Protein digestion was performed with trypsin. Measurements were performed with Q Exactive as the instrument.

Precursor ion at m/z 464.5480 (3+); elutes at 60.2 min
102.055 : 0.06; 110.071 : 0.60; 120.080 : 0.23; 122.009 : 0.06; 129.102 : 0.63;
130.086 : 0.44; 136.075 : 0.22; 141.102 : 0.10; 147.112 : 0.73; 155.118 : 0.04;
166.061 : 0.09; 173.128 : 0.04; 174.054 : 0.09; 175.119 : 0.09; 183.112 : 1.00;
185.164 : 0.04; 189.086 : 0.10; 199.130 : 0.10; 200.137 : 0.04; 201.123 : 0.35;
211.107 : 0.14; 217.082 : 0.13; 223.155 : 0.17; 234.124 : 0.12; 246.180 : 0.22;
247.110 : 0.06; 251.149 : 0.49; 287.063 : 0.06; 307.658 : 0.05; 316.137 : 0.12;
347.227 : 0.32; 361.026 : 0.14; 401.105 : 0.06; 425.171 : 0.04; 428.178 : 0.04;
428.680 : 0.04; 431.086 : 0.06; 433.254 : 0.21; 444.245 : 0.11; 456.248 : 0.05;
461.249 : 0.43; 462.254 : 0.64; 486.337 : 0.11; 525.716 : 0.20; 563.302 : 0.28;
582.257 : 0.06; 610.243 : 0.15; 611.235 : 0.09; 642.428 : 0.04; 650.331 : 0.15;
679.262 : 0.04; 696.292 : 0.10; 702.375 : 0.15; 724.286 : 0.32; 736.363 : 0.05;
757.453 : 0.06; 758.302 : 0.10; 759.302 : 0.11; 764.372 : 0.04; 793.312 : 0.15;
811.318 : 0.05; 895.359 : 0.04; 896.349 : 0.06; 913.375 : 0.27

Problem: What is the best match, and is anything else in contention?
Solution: EVLHC[Methylthio]NSTDTVK (0.99)

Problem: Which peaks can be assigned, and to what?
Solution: y1 at 147.112, y2 at 246.180, y3 at 347.227, y4 at 462.254, y5 at 563.302, y6 at 650.331, y7 at 764.372, y8 at 913.375, y9++ at 525.716, y10++ at 582.257, y1-H2O at 129.102, y1-NH3 at 130.086, y4-H2O at 444.245, y8-H2O at 895.359, y8-NH3 at 896.349, b2-H2O at 211.107, b4-H2O at 461.249, b5-H2O at 610.243, b6-H2O at 724.286, b7-H2O at 811.318, a1 at 102.055, a2 at 201.123, internal ST at 189.086, internal TD at 217.082, internal LH-CO at 223.155, internal LH at 251.149, internal HC[Methylthio] at 287.063, internal HC[Methylthio]N at 401.105, H immonium at 110.071

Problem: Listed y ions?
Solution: y1, y2, y3, y4, y5, y6, y7, y8, y9 and y10.

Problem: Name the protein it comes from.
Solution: UBX domain-containing protein 1 (SHP1, P34223), residues 361 to 372.

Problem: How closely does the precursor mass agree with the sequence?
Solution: The computed m/z is 464.5480; the error is therefore +0.1 ppm.

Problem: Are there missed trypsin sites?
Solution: No site was missed.